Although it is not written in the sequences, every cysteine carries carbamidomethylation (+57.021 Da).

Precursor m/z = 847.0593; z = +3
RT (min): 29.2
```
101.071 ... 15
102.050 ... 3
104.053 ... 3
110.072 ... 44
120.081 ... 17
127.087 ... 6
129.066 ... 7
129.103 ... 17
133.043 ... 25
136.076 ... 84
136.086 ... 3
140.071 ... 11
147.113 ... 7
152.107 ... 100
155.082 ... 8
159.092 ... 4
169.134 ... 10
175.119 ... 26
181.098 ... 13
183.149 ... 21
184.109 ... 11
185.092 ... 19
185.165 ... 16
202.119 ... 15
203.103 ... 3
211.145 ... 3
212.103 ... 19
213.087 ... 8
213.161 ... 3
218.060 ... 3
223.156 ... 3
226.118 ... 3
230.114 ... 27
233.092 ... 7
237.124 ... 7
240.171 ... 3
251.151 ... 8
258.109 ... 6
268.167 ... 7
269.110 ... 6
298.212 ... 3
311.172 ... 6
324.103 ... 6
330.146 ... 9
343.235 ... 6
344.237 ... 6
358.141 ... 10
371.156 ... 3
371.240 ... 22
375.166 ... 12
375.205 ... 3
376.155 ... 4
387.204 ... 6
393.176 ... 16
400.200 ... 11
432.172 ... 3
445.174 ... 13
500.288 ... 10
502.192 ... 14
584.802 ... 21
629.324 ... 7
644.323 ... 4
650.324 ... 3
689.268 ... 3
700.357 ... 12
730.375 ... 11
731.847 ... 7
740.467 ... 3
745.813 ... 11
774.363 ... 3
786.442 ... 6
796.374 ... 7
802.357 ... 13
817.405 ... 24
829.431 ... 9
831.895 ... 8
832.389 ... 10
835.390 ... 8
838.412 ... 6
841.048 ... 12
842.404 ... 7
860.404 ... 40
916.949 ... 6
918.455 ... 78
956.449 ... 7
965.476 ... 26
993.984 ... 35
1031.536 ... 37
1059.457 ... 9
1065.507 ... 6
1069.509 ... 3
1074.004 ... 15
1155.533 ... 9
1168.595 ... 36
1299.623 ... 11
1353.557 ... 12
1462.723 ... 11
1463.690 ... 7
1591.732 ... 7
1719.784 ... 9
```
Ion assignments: 175.119 [y(1) +R]; 371.240 [y(2) +K[+68.0262]]; 500.288 [y(3) +E]; 629.324 [y(4) +E]; 730.375 [y(5) +T]; 817.405 [y(6) +S]; 918.455 [y(7) +T]; 1031.536 [y(8) +I]; 1168.595 [y(9) +H]; 584.802 [y(9) 2+]; 1299.623 [y(10) +M]; 650.324 [y(10) 2+]; 731.847 [y(11) 2+ +Y]; 1591.732 [y(12) +E]; 796.374 [y(12) 2+]; 831.895 [y(13) 2+ +A]; 1719.784 [y(14) +G]; 860.404 [y(14) 2+]; 916.949 [y(15) 2+ +I]; 965.476 [y(16) 2+ +P]; 993.984 [y(17) 2+ +G]; 1074.004 [y(18) 2+ +C]; 1155.533 [y(19) 2+ +Y]; 230.114 [b(2) +QT]; 393.176 [b(3) +Y]; 400.200 [y(6)-H2O 2+]; 212.103 [b(2)-H2O]; 213.087 [b(2)-NH3]; 375.166 [b(3)-H2O]; 376.155 [b(3)-NH3]; 689.268 [b(6)-H2O]; 802.357 [b(7)-H2O]; 1059.457 [b(10)-H2O]; 1353.557 [b(12)-H2O]; 745.813 [b(13)-H2O 2+]; 101.071 [a(1)]; 202.119 [a(2)]; 841.048 [parent-H2O 3+]; 127.087 [int GP-CO]; 129.066 [int GA]; 155.082 [int GP]; 183.149 [int PI-CO]; 211.145 [int PI]; 218.060 [int CG]; 223.156 [int HI-CO]; 251.151 [int HI]; 258.109 [int GAE]; 268.167 [int GPI]; 269.110 [int MH]; 324.103 [int YC]; 432.172 [int YMH]; 104.053 [imm. M]; 110.072 [imm. H]; 133.043 [imm. C(cam)]; 136.076 [imm. Y]
Interpretation: QTYCGPIGAEYMHITSTEEK[+68.0262]R
Match confidence: very high, 99%
Alternative assignments: nothing close
Mods: crotonylation on K20 | Error: +1.6 ppm | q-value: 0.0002 | Protein: 2-oxoglutarate dehydrogenase E1 component (sucA, P0AFG5) | Location: 162-182 | Protein's organism: Escherichia coli | Precursor neutral mass: 2538.156 Da | Order taken from the database: Q1-T2

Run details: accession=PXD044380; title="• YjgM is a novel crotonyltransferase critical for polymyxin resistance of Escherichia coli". Source species: Escherichia coli. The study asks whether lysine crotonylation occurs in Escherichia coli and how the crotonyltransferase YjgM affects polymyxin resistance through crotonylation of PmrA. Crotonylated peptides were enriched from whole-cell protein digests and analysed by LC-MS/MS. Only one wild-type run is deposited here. Recorded for this sample: material: whole-cell protein; genotype: wild type; extract: crotonyl-lysine peptide enrichment. Protease: trypsin. The measurements used Q Exactive as the mass spectrometer and HCD for fragmentation.